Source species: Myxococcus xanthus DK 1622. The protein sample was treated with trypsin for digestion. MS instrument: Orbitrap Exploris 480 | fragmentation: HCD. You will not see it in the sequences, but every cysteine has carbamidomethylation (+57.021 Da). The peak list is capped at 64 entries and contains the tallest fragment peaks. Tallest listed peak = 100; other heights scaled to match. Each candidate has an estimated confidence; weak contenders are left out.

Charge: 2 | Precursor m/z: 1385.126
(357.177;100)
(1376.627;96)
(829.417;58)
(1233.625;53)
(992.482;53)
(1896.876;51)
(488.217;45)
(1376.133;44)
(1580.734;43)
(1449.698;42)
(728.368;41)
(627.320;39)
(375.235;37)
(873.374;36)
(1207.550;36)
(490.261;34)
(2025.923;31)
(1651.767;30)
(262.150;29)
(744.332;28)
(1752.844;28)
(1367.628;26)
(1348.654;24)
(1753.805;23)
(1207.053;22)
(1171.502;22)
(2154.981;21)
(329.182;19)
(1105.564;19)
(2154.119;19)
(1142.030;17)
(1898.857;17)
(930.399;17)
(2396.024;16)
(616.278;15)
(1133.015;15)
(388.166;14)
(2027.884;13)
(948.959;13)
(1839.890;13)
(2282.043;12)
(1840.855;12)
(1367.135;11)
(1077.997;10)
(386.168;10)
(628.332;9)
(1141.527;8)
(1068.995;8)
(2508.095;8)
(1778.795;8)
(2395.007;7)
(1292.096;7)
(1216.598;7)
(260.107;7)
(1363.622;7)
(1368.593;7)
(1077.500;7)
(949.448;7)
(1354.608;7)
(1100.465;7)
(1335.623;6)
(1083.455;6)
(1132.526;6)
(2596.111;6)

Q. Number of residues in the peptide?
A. 25 residues.

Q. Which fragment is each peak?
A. 260.11 -> int. MQ | 262.15 -> y2 | 329.18 -> a4 | 357.18 -> b4 | 375.24 -> y3 | 386.17 -> int. QQE | 388.17 -> int. MQQ | 488.22 -> b5 | 490.26 -> y4 | 616.28 -> b6 | 627.32 -> y5 | 728.37 -> y6 | 744.33 -> b7 | 829.42 -> y7 | 873.37 -> b8 | 930.40 -> b9 | 992.48 -> y8 | 1069.00 -> y19-NH3 2+ | 1077.50 -> y19 2+ | 1078.00 -> y19 2+ iso1 | 1100.47 -> b11-H2O | 1105.56 -> y9 | 1132.53 -> y20-H2O 2+ | 1133.02 -> y20-NH3 2+ | 1141.53 -> y20 2+ | 1142.03 -> y20 2+ iso1 | 1171.50 -> b12-H2O | 1207.05 -> y21 2+ | 1207.55 -> y21 2+ iso1 | 1216.60 -> y10-NH3 | 1233.63 -> y10 | 1292.10 -> y23 2+ | 1335.62 -> y24 2+ | 1348.65 -> y11 | 1376.13 -> parent-H2O 2+ | 1376.63 -> parent-NH3 2+ | 1449.70 -> y12 | 1580.73 -> y13 | 1651.77 -> y14 | 1752.84 -> y15 | 1896.88 -> y17 | 2025.92 -> y18 | 2282.04 -> y20 | 2395.01 -> b22 | 2396.02 -> y21-NH3 | 2508.10 -> b23

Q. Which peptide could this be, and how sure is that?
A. [Acetyl]-GSGIMQQEGSTAMTDQLYTTHDISR
Chance of being right: 99%
Runners-up: none close

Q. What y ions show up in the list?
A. y2, y3, y4, y5, y6, y7, y8, y9, y10, y11, y12, y13, y14, y15, y17, y18, y19, y20, y21, y23 and y24.

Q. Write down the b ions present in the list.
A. b4, b5, b6, b7, b8, b9, b22 and b23.

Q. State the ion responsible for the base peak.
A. Ion: b4. m/z: 357.177. Corresponds to the first 4 residues (GSGI), charge 1+.

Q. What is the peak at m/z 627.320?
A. At m/z 627.320: y5, corresponding to the last 5 residues (HDISR), charge 1+.